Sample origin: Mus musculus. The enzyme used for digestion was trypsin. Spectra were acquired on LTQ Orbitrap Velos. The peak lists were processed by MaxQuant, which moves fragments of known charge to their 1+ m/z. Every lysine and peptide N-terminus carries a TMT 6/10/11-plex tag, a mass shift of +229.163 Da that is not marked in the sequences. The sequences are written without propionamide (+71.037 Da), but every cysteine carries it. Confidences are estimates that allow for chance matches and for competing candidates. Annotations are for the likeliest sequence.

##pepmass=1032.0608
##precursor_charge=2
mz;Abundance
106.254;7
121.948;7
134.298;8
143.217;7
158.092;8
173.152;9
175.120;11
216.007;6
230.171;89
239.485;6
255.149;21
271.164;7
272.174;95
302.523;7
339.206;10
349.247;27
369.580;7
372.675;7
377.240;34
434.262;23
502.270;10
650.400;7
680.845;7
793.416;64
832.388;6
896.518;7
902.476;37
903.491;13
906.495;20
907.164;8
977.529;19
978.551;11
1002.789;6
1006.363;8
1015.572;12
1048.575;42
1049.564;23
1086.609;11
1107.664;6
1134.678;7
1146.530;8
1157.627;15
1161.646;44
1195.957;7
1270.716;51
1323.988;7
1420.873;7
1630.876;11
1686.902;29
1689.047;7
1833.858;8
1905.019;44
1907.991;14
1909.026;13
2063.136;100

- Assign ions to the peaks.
  y1 +R = 175.12; y2 +P = 272.17; y8 = 902.48; y9 +I = 1015.57; y10 +A = 1086.61; y11 +A = 1157.63; y12 +L = 1270.72; y16 = 1686.90; b1 +F = 377.24; b2 +G = 434.26; b5 +PFD = 793.42; b6 +L = 906.50; b7 +A = 977.53; b8 +A = 1048.58; b9 +I = 1161.65; y1-NH3 = 158.09; y2-NH3 = 255.15; a1 = 349.25; precursor = 2063.14; internal-PIGA = 339.21; internal-PIGAY = 502.27; whole tag = 230.17

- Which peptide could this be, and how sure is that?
  FGPFDLAAIPIGAYEPR
Est. probability: 0.99
Runners-up: none in contention